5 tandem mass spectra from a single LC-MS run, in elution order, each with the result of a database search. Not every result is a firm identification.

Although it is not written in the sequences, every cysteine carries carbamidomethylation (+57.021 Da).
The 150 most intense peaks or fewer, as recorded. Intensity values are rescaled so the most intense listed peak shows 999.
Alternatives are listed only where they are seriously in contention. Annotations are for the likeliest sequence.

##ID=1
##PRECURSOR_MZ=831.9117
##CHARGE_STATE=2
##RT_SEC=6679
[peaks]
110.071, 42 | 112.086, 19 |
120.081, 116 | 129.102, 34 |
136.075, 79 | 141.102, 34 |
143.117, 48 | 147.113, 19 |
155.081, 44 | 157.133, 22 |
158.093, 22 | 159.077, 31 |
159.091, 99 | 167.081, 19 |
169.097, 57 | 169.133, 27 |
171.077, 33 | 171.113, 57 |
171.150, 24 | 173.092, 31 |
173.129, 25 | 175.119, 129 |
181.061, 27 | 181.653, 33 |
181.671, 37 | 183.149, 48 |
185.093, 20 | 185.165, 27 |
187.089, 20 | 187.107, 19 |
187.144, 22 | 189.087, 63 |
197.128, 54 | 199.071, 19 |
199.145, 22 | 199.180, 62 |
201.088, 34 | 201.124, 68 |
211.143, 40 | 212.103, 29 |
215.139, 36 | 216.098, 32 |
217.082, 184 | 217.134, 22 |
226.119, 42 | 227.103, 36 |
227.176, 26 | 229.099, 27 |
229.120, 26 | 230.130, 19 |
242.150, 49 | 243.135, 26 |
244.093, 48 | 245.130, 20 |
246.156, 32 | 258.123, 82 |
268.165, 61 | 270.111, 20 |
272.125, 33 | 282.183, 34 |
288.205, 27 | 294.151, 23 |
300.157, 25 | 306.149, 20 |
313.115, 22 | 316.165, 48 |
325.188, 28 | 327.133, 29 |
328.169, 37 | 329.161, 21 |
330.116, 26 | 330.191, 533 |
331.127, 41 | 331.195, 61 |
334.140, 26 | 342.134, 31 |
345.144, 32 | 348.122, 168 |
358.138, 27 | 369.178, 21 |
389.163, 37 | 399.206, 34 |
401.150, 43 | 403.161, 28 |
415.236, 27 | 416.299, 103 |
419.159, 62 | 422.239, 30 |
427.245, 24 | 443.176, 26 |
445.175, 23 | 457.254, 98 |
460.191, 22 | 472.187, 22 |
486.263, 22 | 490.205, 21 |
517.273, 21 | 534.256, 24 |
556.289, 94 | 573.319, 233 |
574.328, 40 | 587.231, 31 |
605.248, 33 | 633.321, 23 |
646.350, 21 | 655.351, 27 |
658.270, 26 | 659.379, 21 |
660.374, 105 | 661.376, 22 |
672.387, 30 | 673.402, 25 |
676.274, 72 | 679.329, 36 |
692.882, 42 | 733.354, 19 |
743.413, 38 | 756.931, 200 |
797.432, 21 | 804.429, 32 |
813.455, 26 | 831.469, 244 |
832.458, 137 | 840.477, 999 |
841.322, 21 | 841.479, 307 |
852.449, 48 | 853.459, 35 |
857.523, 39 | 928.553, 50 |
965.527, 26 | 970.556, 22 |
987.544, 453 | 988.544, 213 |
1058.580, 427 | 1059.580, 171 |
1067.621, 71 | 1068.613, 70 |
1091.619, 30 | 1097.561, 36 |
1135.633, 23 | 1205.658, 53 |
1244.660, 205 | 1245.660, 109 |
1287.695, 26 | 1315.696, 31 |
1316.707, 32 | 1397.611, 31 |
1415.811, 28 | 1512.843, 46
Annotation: 175.12 y1 +R, 246.16 y2 +A, 573.32 y5 +PMV, 672.39 y6 +V, 840.48 y8 +PA, 987.54 y9 +F, 1058.58 y10 +A, 1244.66 y11 +W, 1315.70 y12 +A, 217.08 b2 +SE, 348.12 b3 +M, 419.16 b4 +A, 676.27 b6 +WA, 158.09 y1-NH3, 556.29 y5-NH3, 199.07 b2-H2O, 401.15 b4-H2O, 587.23 b5-H2O, 658.27 b6-H2O, 189.09 a2, 141.10 PA-CO internal, 143.12 AV-CO internal, 169.10 PA internal, 169.13 VP-CO internal, 171.11 AV internal, 197.13 VP internal, 217.13 FP-CO internal, 229.10 PM internal, 230.13 AW-CO internal, 245.13 FP internal, 258.12 AW internal, 268.17 PAV internal, 316.17 AFP internal, 328.17 VPM internal, 329.16 AWA internal, 389.16 MAW internal, 399.21 AVPM internal, 415.24 FPAV internal, 112.09 R-NH3 immonium, 120.08 F immonium, 159.09 W immonium, 574.33 y5 iso1, 841.48 y8 iso1, 988.54 y9 iso1, 1059.58 y10 iso1, 1245.66 y11 iso1, 1316.71 y12 iso1
Peptide: SEMAWAFPAVPMVAR, 0.99
Matched intensity: 53%
Likely also present: IIESGAIGLEPPLNYAALAADIRK, charge 3, m/z 832.47; its peaks: 147.11 y1, 227.18 b2, 416.30 y3, 673.40 y6, 857.52 y8, 928.55 y9, 1091.62 y10, 1205.66 y11, 1512.84 y14

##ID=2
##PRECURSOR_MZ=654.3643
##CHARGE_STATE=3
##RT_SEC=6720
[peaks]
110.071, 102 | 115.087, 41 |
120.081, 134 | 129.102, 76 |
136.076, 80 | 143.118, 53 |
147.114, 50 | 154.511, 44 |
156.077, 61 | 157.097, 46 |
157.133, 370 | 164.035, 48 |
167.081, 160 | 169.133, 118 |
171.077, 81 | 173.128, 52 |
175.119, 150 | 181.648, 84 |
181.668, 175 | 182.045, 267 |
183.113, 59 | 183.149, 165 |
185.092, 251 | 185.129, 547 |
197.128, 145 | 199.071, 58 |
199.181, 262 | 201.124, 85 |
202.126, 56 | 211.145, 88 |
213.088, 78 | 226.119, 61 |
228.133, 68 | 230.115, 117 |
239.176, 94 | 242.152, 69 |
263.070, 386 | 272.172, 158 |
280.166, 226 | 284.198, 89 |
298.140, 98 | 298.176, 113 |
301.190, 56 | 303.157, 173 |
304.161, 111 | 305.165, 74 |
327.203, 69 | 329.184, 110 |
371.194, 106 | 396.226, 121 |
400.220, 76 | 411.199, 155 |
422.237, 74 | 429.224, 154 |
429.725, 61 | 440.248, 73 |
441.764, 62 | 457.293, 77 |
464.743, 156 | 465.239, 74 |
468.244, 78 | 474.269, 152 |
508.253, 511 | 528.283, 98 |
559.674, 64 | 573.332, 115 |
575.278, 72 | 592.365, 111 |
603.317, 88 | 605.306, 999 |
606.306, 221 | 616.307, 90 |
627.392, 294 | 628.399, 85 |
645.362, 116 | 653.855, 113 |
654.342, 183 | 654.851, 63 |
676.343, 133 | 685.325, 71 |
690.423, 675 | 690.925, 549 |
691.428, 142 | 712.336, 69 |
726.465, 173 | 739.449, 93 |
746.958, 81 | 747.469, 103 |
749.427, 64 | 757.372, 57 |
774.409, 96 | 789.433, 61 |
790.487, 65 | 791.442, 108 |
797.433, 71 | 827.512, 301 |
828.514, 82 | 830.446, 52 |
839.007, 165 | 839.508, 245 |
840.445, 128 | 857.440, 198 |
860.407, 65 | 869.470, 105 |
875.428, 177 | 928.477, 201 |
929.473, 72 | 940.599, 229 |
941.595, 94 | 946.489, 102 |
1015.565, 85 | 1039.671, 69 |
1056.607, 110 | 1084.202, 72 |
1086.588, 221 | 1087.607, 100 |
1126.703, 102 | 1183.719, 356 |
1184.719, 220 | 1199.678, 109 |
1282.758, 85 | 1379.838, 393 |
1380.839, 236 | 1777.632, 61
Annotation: 156.08 y1 +H, 411.20 y4 +PSA, 508.25 y5 +P, 605.31 y6 +P, 303.16 y6 2+, 676.34 y7 +A, 789.43 y8 +L, 199.18 a2, 110.07 H immonium, 136.08 Y immonium, 606.31 y6 iso1
Peptide: LIPLYATVETALAPPPSAH, 0.90
Matched intensity: 16%
Likely also present: LAVPSLPVGSVLTVGLGKPR, charge 3, m/z 654.07; its peaks: 175.12 y1, 185.13 b2, 272.17 y2, 284.20 b3, 457.29 y4, 627.39 y6, 726.47 y7, 827.51 y8, 940.60 y9, 1039.67 y10, 1126.70 y11, 1183.72 y12, 1379.84 y14

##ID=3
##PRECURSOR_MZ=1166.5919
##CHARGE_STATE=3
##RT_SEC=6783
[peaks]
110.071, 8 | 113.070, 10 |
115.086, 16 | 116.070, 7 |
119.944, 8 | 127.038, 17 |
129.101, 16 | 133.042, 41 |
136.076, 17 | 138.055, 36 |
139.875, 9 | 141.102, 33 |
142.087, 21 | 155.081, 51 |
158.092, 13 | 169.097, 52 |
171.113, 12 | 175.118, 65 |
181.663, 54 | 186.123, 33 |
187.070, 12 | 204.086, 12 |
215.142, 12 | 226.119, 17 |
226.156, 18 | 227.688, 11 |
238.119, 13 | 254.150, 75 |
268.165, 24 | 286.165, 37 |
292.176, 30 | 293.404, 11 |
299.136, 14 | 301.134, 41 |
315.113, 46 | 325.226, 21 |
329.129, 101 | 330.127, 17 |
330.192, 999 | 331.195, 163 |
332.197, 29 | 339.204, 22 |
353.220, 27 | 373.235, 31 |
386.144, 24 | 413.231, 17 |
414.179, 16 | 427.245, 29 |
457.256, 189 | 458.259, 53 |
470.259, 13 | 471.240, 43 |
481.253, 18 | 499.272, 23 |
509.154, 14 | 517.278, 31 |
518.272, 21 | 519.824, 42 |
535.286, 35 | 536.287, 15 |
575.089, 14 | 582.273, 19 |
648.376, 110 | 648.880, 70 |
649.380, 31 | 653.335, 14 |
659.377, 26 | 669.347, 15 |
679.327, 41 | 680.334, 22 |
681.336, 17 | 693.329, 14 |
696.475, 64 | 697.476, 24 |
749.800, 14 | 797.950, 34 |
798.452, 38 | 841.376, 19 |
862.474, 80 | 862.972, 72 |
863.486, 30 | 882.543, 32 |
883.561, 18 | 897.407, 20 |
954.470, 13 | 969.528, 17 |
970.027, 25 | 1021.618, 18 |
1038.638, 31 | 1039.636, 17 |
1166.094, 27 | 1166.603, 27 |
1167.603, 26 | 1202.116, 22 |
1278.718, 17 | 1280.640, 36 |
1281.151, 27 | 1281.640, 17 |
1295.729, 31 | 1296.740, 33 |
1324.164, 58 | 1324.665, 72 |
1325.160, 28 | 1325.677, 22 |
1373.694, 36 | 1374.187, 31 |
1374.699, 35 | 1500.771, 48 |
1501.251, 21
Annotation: 175.12 y1 +R, 696.48 y6, 882.54 y8 +GE, 1038.64 y9 +R, 519.82 y9 2+, 1295.73 y12 +AAD, 648.38 y12 2+, 797.95 y15 2+ +ALD, 862.47 y16 2+ +E, 969.53 y18 2+ +VD, 1280.64 y24 2+, 1324.16 y25 2+ +S, 1373.69 y26 2+ +V, 171.11 b2 +GL, 268.17 b3 +P, 339.20 b4 +A, 158.09 y1-NH3, 1021.62 y9-NH3, 1278.72 y12-NH3, 254.15 PGV internal, 315.11 CPG internal, 329.13 PAC internal, 353.22 PGVV internal, 414.18 CPGV internal, 582.27 PACPGV internal, 133.04 C(cam) immonium, 136.08 Y immonium, 648.88 y12 2+ iso1, 649.38 y12 2+ iso2, 697.48 y6 iso1, 798.45 y15 2+ iso1, 862.97 y16 2+ iso1, 970.03 y18 2+ iso1, 1039.64 y9 iso1, 1281.15 y24 2+ iso1, 1296.74 y12 iso1, 1324.67 y25 2+ iso1, 1325.16 y25 2+ iso2, 1374.19 y26 2+ iso1, 1374.70 y26 2+ iso2
Peptide: GLPACPGVVSGTAYTEVDEALDAADRGEPVILVR, 0.90
Matched intensity: 36%

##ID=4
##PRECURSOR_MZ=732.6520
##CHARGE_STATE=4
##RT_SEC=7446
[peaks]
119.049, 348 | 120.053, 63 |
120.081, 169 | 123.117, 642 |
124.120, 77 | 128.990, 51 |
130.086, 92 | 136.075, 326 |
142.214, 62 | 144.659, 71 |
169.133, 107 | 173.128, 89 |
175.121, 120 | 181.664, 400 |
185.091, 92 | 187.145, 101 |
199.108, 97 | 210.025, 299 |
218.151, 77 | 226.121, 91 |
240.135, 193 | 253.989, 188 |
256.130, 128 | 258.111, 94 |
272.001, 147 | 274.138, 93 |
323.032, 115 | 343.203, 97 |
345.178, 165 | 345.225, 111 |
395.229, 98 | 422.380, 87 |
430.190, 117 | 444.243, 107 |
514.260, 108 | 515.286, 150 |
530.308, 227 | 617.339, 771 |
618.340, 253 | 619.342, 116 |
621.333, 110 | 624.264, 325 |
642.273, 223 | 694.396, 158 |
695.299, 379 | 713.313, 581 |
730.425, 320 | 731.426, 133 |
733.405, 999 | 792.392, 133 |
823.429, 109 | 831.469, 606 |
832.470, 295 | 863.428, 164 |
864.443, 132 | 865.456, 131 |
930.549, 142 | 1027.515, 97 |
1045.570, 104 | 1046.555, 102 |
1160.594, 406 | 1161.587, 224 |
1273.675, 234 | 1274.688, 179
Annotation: 175.12 y1 +R, 345.23 y3 +GL, 530.31 y5 +NA, 617.34 y6 +S, 730.43 y7 +L, 831.47 y8 +T, 930.55 y9 +V, 1045.57 y10 +D, 1160.59 y11 +D, 1273.68 y12 +L, 274.14 b3 +TTA, 345.18 b4 +A, 444.24 b5 +V, 515.29 b6 +A, 185.09 b2-H2O, 256.13 b3-H2O, 258.11 AAD internal, 618.34 y6 iso1, 619.34 y6 iso2, 731.43 y7 iso1, 832.47 y8 iso1, 1274.69 y12 iso1
Peptide: TTAAVAGLAAADTAVGTVLLDDVTLSNAGLR, 0.90
Matched intensity: 37%

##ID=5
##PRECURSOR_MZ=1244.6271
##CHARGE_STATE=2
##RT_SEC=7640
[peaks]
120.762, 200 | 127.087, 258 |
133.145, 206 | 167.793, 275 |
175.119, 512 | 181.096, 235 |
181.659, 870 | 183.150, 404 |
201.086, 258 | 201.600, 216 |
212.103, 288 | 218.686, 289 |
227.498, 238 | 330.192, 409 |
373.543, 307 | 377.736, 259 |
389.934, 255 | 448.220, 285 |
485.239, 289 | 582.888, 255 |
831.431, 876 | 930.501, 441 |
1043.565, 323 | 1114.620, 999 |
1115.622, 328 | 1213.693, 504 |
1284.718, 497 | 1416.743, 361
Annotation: 175.12 y1 +R, 831.43 y9, 930.50 y10 +V, 1114.62 y12 +AL, 1213.69 y13 +V, 1284.72 y14 +A, 127.09 a2, 201.09 AE internal, 1115.62 y12 iso1
Peptide: GPLTDAEIEM[Oxidation]MAVALVGAGEAVATR, 0.60; or GPLTDAEIEMM[Oxidation]AVALVGAGEAVATR, 0.30
Positional isomers that this scan does not fully resolve.

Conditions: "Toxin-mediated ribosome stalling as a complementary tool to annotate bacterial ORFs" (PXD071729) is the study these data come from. The sample comes from Mycobacterium tuberculosis H37Rv. The sample was digested using trypsin. The instrument in this experiment was Orbitrap Eclipse.